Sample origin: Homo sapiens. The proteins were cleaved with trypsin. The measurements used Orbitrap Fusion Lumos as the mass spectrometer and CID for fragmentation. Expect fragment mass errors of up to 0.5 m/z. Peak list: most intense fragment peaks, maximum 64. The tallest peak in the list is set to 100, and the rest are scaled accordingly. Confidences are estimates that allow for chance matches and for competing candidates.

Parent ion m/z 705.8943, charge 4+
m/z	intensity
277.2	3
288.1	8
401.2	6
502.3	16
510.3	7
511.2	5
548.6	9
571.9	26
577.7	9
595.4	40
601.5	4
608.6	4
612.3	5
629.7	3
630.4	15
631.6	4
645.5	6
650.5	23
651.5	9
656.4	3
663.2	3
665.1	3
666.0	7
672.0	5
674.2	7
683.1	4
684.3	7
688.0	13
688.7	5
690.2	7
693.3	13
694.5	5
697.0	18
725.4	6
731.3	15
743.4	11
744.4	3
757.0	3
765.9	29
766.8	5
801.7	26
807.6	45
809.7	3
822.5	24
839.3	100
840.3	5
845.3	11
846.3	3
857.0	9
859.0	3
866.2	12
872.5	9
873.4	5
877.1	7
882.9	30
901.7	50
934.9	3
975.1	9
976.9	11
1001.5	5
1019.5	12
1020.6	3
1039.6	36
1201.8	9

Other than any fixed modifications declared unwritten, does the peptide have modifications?
Yes. To be listed: a TMT 6/10/11-plex tag on the N-terminus.

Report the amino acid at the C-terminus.
The residue is arginine (R).

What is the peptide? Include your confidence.
[TMT6plex]-RLFAQLAGEDAEISAFELQTILR (prob. 99%)

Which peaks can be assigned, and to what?
* 288.1 = y2
* 401.2 = y3
* 502.3 = y4
* 630.4 = y5
* 743.4 = y6
* 872.5 = y7
* 1019.5 = y8
* 510.3 = y8^2
* 666.0 = b10^2
* 765.9 = b12^2
* 822.5 = b13^2
* 866.2 = b14^2
* 901.7 = b15^2
* 975.1 = b16^2
* 1039.6 = b17^2
* 612.3 = y5-H2O
* 725.4 = y6-H2O
* 857.0 = b14-H2O^2
* 1201.8 = b20-H2O^2
* 631.6 = y5 iso1
* 744.4 = y6 iso1
* 873.4 = y7 iso1
* 1020.6 = y8 iso1

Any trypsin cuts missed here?
Number missed: 1, directly after R1.

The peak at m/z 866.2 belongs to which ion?
m/z 866.2 represents b14^2, namely the first 14 residues (RLFAQLAGEDAEIS), charge 2+.